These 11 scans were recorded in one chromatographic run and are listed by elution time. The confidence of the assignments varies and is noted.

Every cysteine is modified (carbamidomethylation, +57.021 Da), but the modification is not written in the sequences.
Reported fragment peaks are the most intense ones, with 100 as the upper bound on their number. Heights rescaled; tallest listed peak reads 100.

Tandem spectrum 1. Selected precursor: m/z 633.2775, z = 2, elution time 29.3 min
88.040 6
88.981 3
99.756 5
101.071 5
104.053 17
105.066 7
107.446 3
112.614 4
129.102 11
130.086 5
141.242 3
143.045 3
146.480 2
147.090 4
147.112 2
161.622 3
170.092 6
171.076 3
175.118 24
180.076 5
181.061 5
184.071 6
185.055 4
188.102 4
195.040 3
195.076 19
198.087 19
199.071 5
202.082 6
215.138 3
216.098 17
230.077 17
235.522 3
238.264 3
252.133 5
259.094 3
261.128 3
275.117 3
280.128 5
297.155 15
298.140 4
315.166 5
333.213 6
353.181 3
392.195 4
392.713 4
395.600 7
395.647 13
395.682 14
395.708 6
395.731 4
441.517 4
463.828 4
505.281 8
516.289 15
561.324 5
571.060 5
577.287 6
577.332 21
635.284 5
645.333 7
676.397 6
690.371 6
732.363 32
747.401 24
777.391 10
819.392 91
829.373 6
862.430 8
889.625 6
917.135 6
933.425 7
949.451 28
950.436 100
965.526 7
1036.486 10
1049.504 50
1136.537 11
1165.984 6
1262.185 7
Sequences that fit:
1. NDSGDSELDSVK [0.90]
Matched intensity: 13%
Backbone bonds with an ion: 7 of 11
Protein: Beta'-coat protein (A0A3Q0KCM5)
Residues: 922-933
Stretches of unproven order: N1-D2, G4-D5, L8-D9, S10-V11
Annotation: 147.11 y1, 333.21 y3, 561.32 y5, 690.37 y6, 777.39 y7, 949.45 y9, 1036.49 y10, 230.08 b2, 129.10 y1-18, 130.09 y1-17, 202.08 a2, 88.04 immonium D
Apparently also in the isolation window: QSVMSSENNLR (2+), giving 175.12 y1, 216.10 b2, 315.17 b3, 516.29 y4, 645.33 y5, 732.36 y6, 819.39 y7, 950.44 y8, 1049.50 y9, 1136.54 y10

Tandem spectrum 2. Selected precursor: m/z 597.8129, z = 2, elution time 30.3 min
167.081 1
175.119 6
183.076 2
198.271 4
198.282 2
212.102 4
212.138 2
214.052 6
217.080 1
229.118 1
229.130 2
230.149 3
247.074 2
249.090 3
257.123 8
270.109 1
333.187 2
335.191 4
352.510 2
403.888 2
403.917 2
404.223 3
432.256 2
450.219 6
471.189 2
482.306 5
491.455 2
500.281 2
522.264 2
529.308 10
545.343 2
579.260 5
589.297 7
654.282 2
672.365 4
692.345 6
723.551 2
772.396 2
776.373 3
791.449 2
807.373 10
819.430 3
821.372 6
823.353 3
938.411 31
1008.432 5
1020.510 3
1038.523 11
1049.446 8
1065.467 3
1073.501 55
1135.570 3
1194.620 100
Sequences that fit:
1. RTLETAFNSR [0.90]
Matched intensity: 37%
Backbone bonds with an ion: 5 of 9
Stretches of unproven order: T2-E4, T5-A6, N8-S9
Annotation: 175.12 y1, 1038.52 y9, 500.28 b4, 672.37 b6, 819.43 b7, 1020.51 b9, 589.30 p-17(2+), 1194.62 p
Apparently also in the isolation window: TM[Oxidation]LGATKPEASCPGSIR (3+), giving 249.09 b2, 432.26 y4, 529.31 y5, 776.37 y7, 1073.50 y10

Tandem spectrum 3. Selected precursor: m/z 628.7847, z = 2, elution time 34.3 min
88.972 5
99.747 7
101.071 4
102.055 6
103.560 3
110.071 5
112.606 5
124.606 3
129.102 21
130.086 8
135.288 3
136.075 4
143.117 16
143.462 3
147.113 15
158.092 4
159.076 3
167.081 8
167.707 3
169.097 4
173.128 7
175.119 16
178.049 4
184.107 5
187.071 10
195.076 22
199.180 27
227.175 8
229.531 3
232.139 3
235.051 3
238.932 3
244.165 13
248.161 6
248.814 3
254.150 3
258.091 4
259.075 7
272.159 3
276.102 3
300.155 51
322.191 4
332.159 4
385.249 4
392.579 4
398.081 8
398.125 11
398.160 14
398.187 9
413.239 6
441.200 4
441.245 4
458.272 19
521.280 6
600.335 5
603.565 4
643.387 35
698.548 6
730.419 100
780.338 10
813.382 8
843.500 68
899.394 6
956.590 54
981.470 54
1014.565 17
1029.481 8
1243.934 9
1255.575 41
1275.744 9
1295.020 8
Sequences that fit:
1. QM[Oxidation]PAYECLTK [0.90]
Matched intensity: 18%
Backbone bonds with an ion: 5 of 9
Protein: Obg-like ATPase 1 (G4VSL7)
Residues: 178-187
Stretches of unproven order: Q1-M2, P3-A4, Y5-E6, C7-L8
Annotation: 147.11 y1, 248.16 y2, 521.28 y4, 813.38 y6, 981.47 y8, 276.10 b2, 129.10 y1-18, 130.09 y1-17, 398.19 y6-18(2+), 258.09 b2-18, 259.08 b2-17, 101.07 a1, 102.06 immonium E, 136.08 immonium Y
Apparently also in the isolation window: GEILLSGKPVSR (2+), giving 175.12 y1, 187.07 b2, 300.16 b3, 413.24 b4, 458.27 y4, 643.39 y6, 730.42 y7, 843.50 y8, 956.59 y9

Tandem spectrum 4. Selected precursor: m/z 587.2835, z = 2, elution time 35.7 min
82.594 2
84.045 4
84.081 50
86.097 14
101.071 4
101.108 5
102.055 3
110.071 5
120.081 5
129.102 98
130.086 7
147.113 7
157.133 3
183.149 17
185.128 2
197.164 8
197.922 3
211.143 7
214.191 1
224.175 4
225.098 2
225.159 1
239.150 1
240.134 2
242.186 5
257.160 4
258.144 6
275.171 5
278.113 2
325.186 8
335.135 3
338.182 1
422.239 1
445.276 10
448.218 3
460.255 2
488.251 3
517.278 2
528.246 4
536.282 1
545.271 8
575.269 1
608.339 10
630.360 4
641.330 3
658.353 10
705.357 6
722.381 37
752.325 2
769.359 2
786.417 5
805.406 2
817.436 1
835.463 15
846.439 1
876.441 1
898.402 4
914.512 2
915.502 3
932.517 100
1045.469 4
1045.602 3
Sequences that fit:
1. KFETMDFQK [0.90]
Matched intensity: 39%
Backbone bonds with an ion: 6 of 8
Protein: dTMP kinase (C4PXA6)
Residues: 158-166
Stretches of unproven order: T4-D6
Annotation: 147.11 y1, 275.17 y2, 422.24 y3, 769.36 y6, 898.40 y7, 1045.47 y8, 752.33 b6, 129.10 y1-18, 130.09 y1-17, 257.16 y2-18, 258.14 y2-17, 488.25 b4-18, 101.11 a1, 84.05 immonium E-18, 84.08 immonium K-17, 101.07 immonium Q, 102.06 immonium E, 120.08 immonium F
Apparently also in the isolation window: KIPINYGIQK (2+), giving 242.19 b2, 445.28 y4, 608.34 y5, 722.38 y6, 835.46 y7, 932.52 y8, 1045.60 y9

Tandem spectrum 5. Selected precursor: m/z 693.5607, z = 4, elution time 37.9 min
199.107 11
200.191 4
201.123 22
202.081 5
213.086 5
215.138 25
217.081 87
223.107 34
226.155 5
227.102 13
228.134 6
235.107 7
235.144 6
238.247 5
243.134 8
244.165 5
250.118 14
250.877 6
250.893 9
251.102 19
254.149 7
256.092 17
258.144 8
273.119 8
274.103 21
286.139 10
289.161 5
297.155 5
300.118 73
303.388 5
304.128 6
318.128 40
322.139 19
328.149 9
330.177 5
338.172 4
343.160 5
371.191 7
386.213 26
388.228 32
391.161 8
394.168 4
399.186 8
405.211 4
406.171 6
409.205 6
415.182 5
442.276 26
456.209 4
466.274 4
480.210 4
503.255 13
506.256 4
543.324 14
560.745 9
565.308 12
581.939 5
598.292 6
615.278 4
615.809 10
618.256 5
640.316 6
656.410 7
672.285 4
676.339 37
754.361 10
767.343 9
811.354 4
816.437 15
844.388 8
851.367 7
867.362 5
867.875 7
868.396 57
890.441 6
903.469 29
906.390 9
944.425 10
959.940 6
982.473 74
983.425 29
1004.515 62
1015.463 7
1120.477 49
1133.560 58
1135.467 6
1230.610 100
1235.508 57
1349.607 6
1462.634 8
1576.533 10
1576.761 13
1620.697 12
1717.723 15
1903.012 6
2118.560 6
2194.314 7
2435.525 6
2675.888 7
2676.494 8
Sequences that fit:
1. SETVGESYALNSANIDHDNNHDVNR [0.99]
Matched intensity: 42%
Backbone bonds with an ion: 16 of 24
Protein: AP-2 complex subunit alpha (A0A3Q0KHN0)
Residues: 629-653
Stretches of unproven order: S1-E2, V4-Y8, A9-L10, N14-I15, N24-R25
Annotation: 289.16 y2, 388.23 y3, 503.26 y4, 640.32 y5, 754.36 y6, 868.40 y7, 983.43 y8, 1120.48 y9, 560.75 y9(2+), 1235.51 y10, 618.26 y10(2+), 1462.63 y12, 767.34 y13(2+), 1620.70 y14, 867.88 y15(2+), 959.94 y17(2+), 217.08 b2, 318.13 b3, 851.37 y7-17, 1717.72 y15-17, 300.12 b3-18, 399.19 b4-18, 456.21 b5-18, 672.29 b7-18, 906.39 b9-18, 256.09 internal GES-18, 258.14 internal TVG, 273.12 internal NSA, 274.10 internal GES, 286.14 internal VGE, 304.13 internal SYA-18, 322.14 internal SYA, 343.16 internal NID

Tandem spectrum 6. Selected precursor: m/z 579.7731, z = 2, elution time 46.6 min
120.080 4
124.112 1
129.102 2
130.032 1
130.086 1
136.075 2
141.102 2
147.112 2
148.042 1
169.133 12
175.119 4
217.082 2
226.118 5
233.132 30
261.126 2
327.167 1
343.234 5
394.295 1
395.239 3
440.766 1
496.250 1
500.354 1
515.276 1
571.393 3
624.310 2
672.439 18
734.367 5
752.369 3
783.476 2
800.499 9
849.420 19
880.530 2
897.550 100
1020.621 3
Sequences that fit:
1. DENGDWVPVK [0.60]
Annotation: 147.11 y1, 343.23 y3, 129.10 y1-18, 130.09 y1-17, 217.08 a2
Apparently also in the isolation window: M[Oxidation]IPQTALVIR (2+), giving 175.12 y1, 261.13 b2, 500.35 y4, 571.39 y5, 672.44 y6, 800.50 y7, 897.55 y8

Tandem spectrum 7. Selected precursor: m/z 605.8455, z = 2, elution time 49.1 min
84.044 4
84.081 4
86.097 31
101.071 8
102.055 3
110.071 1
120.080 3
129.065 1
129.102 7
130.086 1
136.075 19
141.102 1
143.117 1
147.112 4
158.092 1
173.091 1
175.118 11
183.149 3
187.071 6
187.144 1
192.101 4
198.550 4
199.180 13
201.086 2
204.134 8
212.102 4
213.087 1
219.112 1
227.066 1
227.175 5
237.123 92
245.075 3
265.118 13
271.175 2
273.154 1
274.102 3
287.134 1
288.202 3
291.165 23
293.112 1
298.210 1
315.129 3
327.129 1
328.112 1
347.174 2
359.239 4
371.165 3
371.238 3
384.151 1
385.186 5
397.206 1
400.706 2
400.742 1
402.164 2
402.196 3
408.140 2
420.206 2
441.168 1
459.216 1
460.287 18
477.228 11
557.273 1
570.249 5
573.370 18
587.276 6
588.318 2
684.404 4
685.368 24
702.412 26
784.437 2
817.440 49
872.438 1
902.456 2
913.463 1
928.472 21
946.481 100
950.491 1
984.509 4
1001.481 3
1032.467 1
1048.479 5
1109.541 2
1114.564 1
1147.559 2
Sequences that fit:
1. LIAEVPPIACK [0.99]
Matched intensity: 20%
Backbone bonds with an ion: 6 of 10
Stretches of unproven order: P7-C10
Annotation: 147.11 y1, 588.32 y5, 685.37 y6, 784.44 y7, 913.46 y8, 984.51 y9, 227.18 b2, 298.21 b3, 129.10 y1-18, 130.09 y1-17, 702.41 b7-18, 199.18 a2, 84.04 immonium E-18, 84.08 immonium K-17, 86.10 immonium L/I, 102.06 immonium E
Apparently also in the isolation window: TYEDEITALR (2+), giving 175.12 y1, 265.12 b2, 288.20 y2, 359.24 y3, 460.29 y4, 573.37 y5, 817.44 y7, 946.48 y8, 1109.54 y9

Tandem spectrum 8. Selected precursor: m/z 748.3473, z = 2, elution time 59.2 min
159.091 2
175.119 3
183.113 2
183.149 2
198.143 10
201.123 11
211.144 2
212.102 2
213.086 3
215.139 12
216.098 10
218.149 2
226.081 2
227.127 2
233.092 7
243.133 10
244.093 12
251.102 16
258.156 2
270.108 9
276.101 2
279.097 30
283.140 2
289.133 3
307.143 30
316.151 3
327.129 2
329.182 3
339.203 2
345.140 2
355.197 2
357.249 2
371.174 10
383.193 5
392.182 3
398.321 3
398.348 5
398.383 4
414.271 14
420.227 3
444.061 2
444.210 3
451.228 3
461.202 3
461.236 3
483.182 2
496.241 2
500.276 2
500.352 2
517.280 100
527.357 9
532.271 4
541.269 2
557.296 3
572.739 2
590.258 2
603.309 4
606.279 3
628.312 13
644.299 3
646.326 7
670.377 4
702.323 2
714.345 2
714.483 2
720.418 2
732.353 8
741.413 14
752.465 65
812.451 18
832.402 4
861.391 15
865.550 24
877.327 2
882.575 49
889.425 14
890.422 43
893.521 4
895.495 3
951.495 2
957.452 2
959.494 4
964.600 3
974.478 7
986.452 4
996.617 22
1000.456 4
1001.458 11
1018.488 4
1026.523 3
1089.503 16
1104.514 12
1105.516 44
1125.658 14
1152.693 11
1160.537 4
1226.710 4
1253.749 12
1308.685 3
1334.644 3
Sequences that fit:
1. YDISQGWEPLCK [0.99]
Matched intensity: 29%
Backbone bonds with an ion: 8 of 11
Protein: Sulfotransfer_1 domain-containing protein (A0A5K4FC95)
Residues: 141-152
Stretches of unproven order: Y1-D2, S4-Q5, C11-K12
Annotation: 307.14 y2, 420.23 y3, 517.28 y4, 646.33 y5, 832.40 y6, 889.43 y7, 1104.51 y9, 279.10 b2, 392.18 b3, 289.13 y2-18, 628.31 y5-18, 1000.46 y8-17, 461.20 b4-18, 251.10 a2, 316.15 internal DIS, 329.18 internal ISQ, 371.17 internal PLC, 444.21 internal DISQ, 159.09 immonium W
Apparently also in the isolation window: NETSSIIPQIGPIK (2+), giving 244.09 b2, 345.14 b3, 357.25 y3, 414.27 y4, 527.36 y5, 752.47 y7, 865.55 y8, 1152.69 y11, 1253.75 y12

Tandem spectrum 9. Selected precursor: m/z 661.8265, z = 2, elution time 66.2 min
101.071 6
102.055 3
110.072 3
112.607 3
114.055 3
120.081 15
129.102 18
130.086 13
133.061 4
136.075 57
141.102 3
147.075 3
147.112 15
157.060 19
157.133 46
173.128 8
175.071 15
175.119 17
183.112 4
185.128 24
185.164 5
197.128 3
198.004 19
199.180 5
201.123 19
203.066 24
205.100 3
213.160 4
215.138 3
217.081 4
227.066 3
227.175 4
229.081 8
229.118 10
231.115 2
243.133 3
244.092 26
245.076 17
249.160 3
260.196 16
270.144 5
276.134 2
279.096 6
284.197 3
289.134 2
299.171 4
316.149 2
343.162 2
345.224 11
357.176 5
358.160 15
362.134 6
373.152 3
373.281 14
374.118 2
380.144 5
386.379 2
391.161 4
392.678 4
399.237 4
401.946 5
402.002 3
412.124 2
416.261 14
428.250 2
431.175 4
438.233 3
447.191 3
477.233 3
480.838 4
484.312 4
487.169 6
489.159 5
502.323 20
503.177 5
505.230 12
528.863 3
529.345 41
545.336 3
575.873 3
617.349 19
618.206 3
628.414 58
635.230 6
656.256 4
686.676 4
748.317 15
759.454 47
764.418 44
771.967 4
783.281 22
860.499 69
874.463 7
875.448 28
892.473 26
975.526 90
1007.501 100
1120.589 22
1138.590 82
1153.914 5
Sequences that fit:
1. SDIDQFDELLK [0.99]
Matched intensity: 33%
Backbone bonds with an ion: 9 of 10
Protein: Syntaxin-12, putative (G4LZ54)
Residues: 22-32
Stretches of unproven order: S1-D2
Annotation: 147.11 y1, 260.20 y2, 373.28 y3, 502.32 y4, 617.35 y5, 764.42 y6, 892.47 y7, 1007.50 y8, 1120.59 y9, 203.07 b2, 316.15 b3, 431.18 b4, 129.10 y1-18, 130.09 y1-17, 484.31 y4-18, 874.46 y7-18, 875.45 y7-17, 175.07 a2, 357.18 internal IDQ, 358.16 internal DEL, 391.16 internal DQF, 505.23 internal FDEL, 101.07 immonium Q, 102.06 immonium E, 120.08 immonium F
Apparently also in the isolation window: ALYDTMVIAGLR (2+), giving 175.12 y1, 185.13 b2, 345.22 y3, 416.26 y4, 529.35 y5, 628.41 y6, 759.45 y7, 860.50 y8, 975.53 y9, 1138.59 y10

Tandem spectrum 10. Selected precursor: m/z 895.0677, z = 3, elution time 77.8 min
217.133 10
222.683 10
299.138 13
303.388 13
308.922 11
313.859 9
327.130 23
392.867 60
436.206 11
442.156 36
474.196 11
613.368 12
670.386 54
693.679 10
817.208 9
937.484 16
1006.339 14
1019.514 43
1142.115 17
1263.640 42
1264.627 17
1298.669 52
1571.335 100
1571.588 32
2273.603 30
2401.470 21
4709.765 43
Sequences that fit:
1. YYFNYDIPNDDPFGYEGPEIVR [0.90]
Matched intensity: 33%
Backbone bonds with an ion: 6 of 21
Protein: Nucleosome assembly protein (A0A5K4F8R8)
Residues: 206-227
Stretches of unproven order: N4-D11, P12-F13, G14-E16, P18-R22
Annotation: 613.37 y5, 670.39 y6, 1019.51 y9, 1263.64 y11, 327.13 b2, 474.20 b3, 299.14 a2, 442.16 internal PNDD

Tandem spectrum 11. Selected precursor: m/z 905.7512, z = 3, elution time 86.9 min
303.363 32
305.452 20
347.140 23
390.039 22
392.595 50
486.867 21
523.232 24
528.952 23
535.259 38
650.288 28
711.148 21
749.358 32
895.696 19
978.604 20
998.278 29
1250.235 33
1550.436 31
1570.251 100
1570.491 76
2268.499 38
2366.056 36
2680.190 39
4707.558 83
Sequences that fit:
1. LANTPHTDTWSDVIDNWVDSSWR [0.60]
Annotation: 535.26 y4, 650.29 y5, 749.36 y6

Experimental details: The origin of the sample is Schistosoma mansoni. Sample details: material: esophageal fragment of adult worm; time: adult, 45 days after mouse infection. Digestion of the proteins employed trypsin. The spectra were recorded on Q Exactive HF.